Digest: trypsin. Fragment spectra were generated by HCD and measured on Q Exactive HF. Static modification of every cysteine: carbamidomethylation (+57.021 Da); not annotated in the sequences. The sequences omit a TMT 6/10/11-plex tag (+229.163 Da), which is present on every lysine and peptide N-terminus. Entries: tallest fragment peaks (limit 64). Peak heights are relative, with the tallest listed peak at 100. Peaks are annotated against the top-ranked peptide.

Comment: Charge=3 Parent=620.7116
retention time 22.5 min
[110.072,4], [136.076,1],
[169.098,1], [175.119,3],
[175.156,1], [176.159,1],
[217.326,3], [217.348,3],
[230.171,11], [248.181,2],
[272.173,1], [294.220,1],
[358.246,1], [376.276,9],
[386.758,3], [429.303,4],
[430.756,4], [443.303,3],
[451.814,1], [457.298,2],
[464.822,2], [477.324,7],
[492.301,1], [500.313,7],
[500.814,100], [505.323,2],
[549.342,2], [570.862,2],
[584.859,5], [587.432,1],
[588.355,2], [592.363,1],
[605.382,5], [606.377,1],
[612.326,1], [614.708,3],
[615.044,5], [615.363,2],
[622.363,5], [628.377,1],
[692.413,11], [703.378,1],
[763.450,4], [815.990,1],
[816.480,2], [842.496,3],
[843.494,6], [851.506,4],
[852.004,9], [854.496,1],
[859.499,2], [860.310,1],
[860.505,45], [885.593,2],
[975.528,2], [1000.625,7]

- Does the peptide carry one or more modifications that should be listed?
  No, there is none to report.

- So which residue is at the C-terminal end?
  K = lysine.

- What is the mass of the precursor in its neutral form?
  Using (m/z − 1.00728) × 3, the mass is 1859.113 Da.

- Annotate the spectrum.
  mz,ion
376.276,y(1)+
477.324,y(2)+
605.382,y(3)+
692.413,y(4)+
763.450,y(5)+
860.505,y(6)+
430.756,y(6)++
975.528,y(7)+
587.432,b(1)+
294.220,b(1)++
358.246,b(2)++
386.758,b(3)++
885.593,b(4)+
443.303,b(4)++
1000.625,b(5)+
500.814,b(5)++
549.342,b(6)++
584.859,b(7)++
628.377,b(8)++
588.355,y(3)-NH3+
842.496,y(6)-H2O+
492.301,b(5)-NH3++
614.708,parent-H2O+++
615.044,parent-NH3+++
169.098,internal PA
230.171,tag ion

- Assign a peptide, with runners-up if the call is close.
  KQGLDPASQTK (99%)

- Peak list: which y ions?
  y1, y2, y3, y4, y5, y6 and y7.